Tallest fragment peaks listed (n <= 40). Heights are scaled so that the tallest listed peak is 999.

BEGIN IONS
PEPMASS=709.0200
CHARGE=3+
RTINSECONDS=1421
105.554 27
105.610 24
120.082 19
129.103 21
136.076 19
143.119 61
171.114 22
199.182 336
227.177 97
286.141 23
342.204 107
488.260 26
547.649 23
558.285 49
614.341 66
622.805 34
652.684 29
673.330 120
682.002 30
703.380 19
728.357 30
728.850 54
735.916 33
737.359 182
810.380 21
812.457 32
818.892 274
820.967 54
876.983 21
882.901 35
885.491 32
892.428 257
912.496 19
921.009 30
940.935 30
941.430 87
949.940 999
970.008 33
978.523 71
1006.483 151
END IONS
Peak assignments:
- 120.082: Imm-F
- 136.076: Imm-Y
- 199.182: a2
- 227.177: b2
- 342.204: b3
- 488.260: y5
- 558.285: y11^2+
- 622.805: y12^2+
- 673.330: y13^2+
- 728.357: y14-H2O^2+
- 728.850: y14-NH3^2+
- 737.359: y14^2+
- 818.892: y15^2+
- 892.428: y16^2+
- 940.935: y17-H2O^2+
- 941.430: y17-NH3^2+
- 949.940: y17^2+
- 1006.483: y18^2+
Match: IIDFYQTEAAAREEGRGAQ
Certainty: 0.99
Alternative assignments: nothing close
Chemical formula: C91H141N27O32
Monoisotopic mass: 2124.0236 Da
Precursor mass error: +6.9 ppm
Intensity explained: 80%
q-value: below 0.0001
Protein: Anti-sigma F factor antagonist (DEACI_2548, A0A8S0WPQ1)
Position in protein: 113-131
Species: Acididesulfobacillus acetoxydans
Measured neutral mass: 2124.038 Da

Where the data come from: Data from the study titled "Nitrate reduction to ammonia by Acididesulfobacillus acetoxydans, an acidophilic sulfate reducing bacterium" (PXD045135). Sample source (organism): Acididesulfobacillus acetoxydans. Conditions of this sample: strain: DSM 29876; material: cells; medium: anoxic basal medium with glycerol and yeast extract; time: mid-exponential phase; treatment: sulfate as electron acceptor (20 mM sulfate). Peptides were generated by digestion with trypsin. The spectra come from Orbitrap Exploris 480, and fragmentation was by HCD.